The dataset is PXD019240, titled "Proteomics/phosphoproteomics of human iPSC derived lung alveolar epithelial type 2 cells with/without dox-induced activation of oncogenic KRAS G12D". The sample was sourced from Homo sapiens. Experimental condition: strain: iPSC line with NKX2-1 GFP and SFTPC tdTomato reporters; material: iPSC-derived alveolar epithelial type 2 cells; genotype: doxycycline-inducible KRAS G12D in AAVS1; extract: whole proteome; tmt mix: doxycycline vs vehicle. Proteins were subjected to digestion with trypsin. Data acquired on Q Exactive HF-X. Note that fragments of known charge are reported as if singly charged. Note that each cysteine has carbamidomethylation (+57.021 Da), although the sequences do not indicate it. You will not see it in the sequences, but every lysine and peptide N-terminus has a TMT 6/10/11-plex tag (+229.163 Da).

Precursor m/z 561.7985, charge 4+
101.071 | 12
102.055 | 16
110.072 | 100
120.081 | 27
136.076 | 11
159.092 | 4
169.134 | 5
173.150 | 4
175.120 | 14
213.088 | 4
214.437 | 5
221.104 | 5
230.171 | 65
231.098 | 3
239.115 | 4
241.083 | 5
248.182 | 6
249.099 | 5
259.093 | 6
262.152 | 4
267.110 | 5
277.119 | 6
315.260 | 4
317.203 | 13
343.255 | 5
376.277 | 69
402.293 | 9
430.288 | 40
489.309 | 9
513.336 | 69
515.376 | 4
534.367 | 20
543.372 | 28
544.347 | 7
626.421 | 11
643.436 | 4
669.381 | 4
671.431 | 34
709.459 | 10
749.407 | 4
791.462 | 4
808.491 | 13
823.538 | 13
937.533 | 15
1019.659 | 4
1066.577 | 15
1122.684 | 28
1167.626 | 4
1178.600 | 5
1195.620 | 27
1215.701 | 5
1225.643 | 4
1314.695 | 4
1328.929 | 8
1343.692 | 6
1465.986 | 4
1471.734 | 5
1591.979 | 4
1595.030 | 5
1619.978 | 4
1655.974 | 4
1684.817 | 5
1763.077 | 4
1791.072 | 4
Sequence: SIIQHEEEFEM(+15.99)LHK 99%
Modified residues: oxidation on M11; Elemental formula: C94[13C]8H160N22[15N]2O30S; Monoisotopic mass: 2243.1662 Da; Error: -0.6 ppm; Share of listed intensity explained: 73%; Bond coverage: 12 of 13; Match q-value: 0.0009; Protein: Chromodomain-helicase-DNA-binding protein 2 (CHD2, O14647); Taxon: Homo sapiens; Order taken from the database: F9-E10
Fragment assignments:
101.071 | 12 Q immonium
102.055 | 16 E immonium
110.072 | 100 H immonium
120.081 | 27 F immonium
136.076 | 11 ?
159.092 | 4 ?
169.134 | 5 ?
173.150 | 4 ?
175.120 | 14 ?
213.088 | 4 ?
214.437 | 5 ?
221.104 | 5 ?
230.171 | 65 cleaved tag
231.098 | 3 int. EE-CO
239.115 | 4 int. HE-CO
241.083 | 5 int. EE-H2O
248.182 | 6 ?
249.099 | 5 int. HE-H2O
259.093 | 6 int. EE
262.152 | 4 ?
267.110 | 5 int. HE
277.119 | 6 int. EF
315.260 | 4 ?
317.203 | 13 b1+
343.255 | 5 ?
376.277 | 69 y1+
402.293 | 9 a2+
430.288 | 40 b2+
489.309 | 9 ?
513.336 | 69 y2+
515.376 | 4 a3+
534.367 | 20 ?
543.372 | 28 b3+
544.347 | 7 ?
626.421 | 11 y3+
643.436 | 4 a4+
669.381 | 4 ?
671.431 | 34 b4+
709.459 | 10 y4-CH4SO+
749.407 | 4 ?
791.462 | 4 b5-NH3+
808.491 | 13 b5+
823.538 | 13 ?
937.533 | 15 b6+
1019.659 | 4 ?
1066.577 | 15 b7+
1122.684 | 28 ?
1167.626 | 4 a8+
1178.600 | 5 ?
1195.620 | 27 b8+
1215.701 | 5 ?
1225.643 | 4 ?
1314.695 | 4 ?
1328.929 | 8 ?
1343.692 | 6 ?
1465.986 | 4 ?
1471.734 | 5 b10+
1591.979 | 4 ?
1595.030 | 5 ?
1619.978 | 4 ?
1655.974 | 4 ?
1684.817 | 5 ?
1763.077 | 4 ?
1791.072 | 4 ?